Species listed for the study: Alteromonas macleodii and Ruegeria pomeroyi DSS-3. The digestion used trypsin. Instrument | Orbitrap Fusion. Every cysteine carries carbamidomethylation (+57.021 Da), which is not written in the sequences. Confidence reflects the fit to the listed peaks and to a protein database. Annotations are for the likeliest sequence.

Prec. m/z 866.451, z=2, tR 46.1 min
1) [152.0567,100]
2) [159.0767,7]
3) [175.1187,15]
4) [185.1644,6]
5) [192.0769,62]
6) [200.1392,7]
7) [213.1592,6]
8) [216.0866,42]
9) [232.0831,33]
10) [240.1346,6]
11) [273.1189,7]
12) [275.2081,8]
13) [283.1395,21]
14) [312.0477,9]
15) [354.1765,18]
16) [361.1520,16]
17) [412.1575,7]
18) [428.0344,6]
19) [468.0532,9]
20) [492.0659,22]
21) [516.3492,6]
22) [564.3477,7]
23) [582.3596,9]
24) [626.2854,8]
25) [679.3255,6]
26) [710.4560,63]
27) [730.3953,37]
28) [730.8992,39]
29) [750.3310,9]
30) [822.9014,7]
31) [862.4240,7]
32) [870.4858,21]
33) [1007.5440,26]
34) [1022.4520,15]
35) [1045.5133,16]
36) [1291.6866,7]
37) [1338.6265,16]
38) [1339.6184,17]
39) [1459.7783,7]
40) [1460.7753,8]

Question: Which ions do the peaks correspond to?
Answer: y2 at 275.2081, y5 at 516.3492, y7 at 710.4560, y8 at 870.4858, y9 at 1007.5440, y12 at 1291.6866, y14 at 1459.7783, y14^2+ at 730.3953, b2 at 159.0767, b3 at 273.1189, b7 at 626.2854, b9 at 862.4240, b10 at 1022.4520, int ANP at 283.1395, int ANPA at 354.1765, int PPGLAK at 564.3477, y14^2+ isotope at 730.8992, y14 isotope at 1460.7753

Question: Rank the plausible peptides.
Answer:
1. SANPANAVHCPPGLAKK, 99%

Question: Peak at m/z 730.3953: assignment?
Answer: m/z 730.3953 = y14^2+; the last 14 residues (PANAVHCPPGLAKK), charge 2+.